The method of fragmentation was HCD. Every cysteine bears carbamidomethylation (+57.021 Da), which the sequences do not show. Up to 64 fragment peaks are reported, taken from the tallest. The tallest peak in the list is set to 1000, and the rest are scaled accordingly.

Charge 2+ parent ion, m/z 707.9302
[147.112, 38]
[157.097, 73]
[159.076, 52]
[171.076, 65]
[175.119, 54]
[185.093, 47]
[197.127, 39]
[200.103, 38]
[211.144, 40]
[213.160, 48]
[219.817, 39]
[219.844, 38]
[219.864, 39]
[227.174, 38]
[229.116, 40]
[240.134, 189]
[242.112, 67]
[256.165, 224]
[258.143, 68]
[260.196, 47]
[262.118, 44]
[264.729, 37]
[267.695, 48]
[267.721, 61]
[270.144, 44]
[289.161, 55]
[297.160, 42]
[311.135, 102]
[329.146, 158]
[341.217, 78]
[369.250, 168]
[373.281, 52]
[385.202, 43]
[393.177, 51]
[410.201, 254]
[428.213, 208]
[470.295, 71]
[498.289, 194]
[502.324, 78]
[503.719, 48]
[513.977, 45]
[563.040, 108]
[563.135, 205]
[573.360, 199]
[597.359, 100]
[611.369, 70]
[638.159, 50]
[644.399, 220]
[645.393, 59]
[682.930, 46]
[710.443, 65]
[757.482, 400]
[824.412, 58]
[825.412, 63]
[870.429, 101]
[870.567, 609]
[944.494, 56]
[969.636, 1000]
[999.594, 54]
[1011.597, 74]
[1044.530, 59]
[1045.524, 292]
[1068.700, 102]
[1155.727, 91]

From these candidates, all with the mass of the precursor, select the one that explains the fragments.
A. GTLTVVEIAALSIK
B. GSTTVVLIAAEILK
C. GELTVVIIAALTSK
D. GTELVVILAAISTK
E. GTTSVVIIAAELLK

Which one? E, GTTSVVIIAAELLK. b and y ions matched: 3 for A, 10 for B, 1 for C, 2 for D and 12 for E.

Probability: 0.99
Annotated peaks: y(1) = 147.112, y(2) = 260.196, y(3) = 373.281, y(4) = 502.324, y(5) = 573.360, y(6) = 644.399, y(7) = 757.482, y(8) = 870.567, y(9) = 969.636, y(10) = 1068.700, y(11) = 1155.727, b(2) = 159.076, b(3)-H2O = 242.112, b(4)-H2O = 329.146, b(5)-H2O = 428.213, internal VI = 213.160, internal II = 227.174, internal IAA = 256.165, internal IIAA = 369.250